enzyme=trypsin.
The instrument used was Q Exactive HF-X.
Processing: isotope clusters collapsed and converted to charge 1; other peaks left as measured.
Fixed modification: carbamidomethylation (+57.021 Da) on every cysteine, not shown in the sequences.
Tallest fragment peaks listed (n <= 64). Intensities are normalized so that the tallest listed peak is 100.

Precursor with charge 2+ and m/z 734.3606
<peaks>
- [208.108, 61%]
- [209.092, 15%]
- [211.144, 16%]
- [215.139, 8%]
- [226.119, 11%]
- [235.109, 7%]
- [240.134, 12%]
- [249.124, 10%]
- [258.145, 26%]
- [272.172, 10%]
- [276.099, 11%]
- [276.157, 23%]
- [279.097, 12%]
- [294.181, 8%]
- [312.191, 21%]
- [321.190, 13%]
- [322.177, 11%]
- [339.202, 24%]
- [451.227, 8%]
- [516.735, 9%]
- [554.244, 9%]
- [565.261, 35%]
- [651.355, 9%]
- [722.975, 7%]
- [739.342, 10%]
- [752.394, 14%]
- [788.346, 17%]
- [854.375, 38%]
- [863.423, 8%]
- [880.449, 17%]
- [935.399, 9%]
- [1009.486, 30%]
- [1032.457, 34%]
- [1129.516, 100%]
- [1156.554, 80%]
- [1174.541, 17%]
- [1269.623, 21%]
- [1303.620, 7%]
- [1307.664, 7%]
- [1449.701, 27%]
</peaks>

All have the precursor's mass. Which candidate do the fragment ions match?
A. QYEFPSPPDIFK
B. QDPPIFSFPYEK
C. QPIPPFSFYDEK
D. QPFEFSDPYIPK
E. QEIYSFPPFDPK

Option C: QPIPPFSFYDEK. Matched b and y ion counts: 2 for A, 1 for B, 10 for C, 1 for D and 0 for E.

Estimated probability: 99%
Marked peaks:
y2: 276.157
y4: 554.244
y6: 788.346
y7: 935.399
y8: 1032.457
y8^2: 516.735
y9: 1129.516
y9^2: 565.261
b2: 226.119
b3: 339.202
y2-H2O: 258.145
b2-H2O: 208.108
b2-NH3: 209.092
b3-H2O: 321.190
b3-NH3: 322.177
b10-H2O: 1174.541
internal-PI: 211.144
internal-FS: 235.109
internal-YD: 279.097
internal-PPFSFY: 739.342